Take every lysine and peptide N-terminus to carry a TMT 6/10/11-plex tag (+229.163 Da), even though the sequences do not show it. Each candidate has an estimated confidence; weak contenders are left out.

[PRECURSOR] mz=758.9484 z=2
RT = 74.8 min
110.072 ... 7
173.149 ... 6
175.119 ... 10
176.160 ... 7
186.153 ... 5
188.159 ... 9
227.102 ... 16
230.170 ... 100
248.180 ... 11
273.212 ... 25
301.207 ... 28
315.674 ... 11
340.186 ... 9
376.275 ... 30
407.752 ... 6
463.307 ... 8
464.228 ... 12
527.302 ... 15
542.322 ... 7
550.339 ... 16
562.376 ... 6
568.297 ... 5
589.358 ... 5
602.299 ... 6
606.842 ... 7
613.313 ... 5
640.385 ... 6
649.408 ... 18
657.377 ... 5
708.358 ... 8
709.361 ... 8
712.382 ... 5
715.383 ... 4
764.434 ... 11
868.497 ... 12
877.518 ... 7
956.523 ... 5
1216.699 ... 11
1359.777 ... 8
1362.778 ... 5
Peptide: APEIIDVSSK (very strong)
Chemical formula: C62[13C]8H119N13[15N]2O21
Calculated mass: 1515.8914 Da
Backbone bonds with an ion: 8 of 9
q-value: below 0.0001
Order not fixed by the main ion series: P2-E3
Identified fragments:
- 230.170: whole tag
- 376.275: y1
- 301.207: b1
- 273.212: a1
- 649.408: y4
- 550.339: y3
- 527.302: b3
- 868.497: b6
- 764.434: y5
- 1216.699: y9
- 340.186: PEI internal
- 463.307: y2
- 877.518: y6
- 640.385: b4
- 568.297: PEIID internal

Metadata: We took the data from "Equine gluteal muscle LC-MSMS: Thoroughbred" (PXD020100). Sample organism: Equus caballus. Sample details: strain: Thoroughbred; material: gluteus medius muscle; mixed groups: 5 RER-susceptible and 5 control horses in one TMT11 multiplex. Proteins were proteolysed with trypsin. Acquisition instrument: Q Exactive HF.